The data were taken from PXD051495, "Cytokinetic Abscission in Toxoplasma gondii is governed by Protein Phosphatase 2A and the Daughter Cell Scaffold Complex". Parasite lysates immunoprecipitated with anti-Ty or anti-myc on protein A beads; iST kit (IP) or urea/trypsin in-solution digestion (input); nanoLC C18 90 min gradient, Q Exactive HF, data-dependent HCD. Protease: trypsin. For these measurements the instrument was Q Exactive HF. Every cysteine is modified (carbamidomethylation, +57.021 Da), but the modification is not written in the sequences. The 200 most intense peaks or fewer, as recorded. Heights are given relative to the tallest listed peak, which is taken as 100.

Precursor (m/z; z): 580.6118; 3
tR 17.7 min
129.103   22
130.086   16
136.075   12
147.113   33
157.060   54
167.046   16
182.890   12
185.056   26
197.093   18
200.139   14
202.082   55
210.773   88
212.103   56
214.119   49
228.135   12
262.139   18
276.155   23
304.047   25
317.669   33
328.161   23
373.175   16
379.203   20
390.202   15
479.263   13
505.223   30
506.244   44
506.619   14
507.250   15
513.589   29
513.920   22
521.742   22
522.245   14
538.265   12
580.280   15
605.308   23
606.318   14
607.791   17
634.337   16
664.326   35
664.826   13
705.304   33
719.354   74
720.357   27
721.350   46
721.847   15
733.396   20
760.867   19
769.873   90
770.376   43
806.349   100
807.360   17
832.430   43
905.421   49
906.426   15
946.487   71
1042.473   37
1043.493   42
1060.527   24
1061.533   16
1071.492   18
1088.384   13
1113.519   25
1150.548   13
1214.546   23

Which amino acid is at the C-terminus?
K, that is, lysine.

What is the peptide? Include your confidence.
1) SNPNLTAHVTAEDQDK [99%]

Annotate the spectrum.
- y1-H2O, 129.103
- y1-NH3, 130.086
- y1, 147.113
- b2-NH3, 185.056
- internal NL-CO, 200.139
- b2, 202.082
- internal NP, 212.103
- internal NL, 228.135
- y2, 262.139
- y3-NH3, 373.175
- y3, 390.202
- y4, 505.223
- y14+++, 513.589
- y14+++ M+1, 513.920
- y9++, 521.742
- y9++ M+1, 522.245
- y11++, 607.791
- y12++, 664.326
- y12++ M+1, 664.826
- y6, 705.304
- y13++, 721.350
- y13++ M+1, 721.847
- y14-H2O++, 760.867
- y14++, 769.873
- y14++ M+1, 770.376
- y7, 806.349
- y7 M+1, 807.360
- y8, 905.421
- y8 M+1, 906.426
- y9, 1042.473
- y10, 1113.519
- y11, 1214.546